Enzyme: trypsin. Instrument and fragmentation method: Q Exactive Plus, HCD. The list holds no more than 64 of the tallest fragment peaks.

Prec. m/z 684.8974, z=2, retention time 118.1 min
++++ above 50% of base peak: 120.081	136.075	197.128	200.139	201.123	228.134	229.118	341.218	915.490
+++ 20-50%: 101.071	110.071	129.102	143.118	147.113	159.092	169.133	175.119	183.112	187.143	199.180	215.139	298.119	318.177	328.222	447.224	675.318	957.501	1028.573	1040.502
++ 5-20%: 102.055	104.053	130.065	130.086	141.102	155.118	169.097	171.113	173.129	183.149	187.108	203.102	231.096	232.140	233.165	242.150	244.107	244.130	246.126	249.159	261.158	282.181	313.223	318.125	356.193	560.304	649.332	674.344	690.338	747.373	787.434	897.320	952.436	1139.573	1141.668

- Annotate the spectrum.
  147.11 y1
318.18 y3
447.22 y4
560.30 y5
674.34 y6
787.43 y7
915.49 y9
1028.57 y10
228.13 b2
341.22 b3
129.10 y1-H2O
130.09 y1-NH3
187.11 y2-NH3
200.14 a2
313.22 a3
242.15 int(IGA)
356.19 int(GAIN)
102.06 Imm-E

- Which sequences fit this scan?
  {"NLLIGAINIENGK": "very high"}

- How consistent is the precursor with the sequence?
  Since the calculated m/z is 684.8959, the error works out to +2.2 ppm.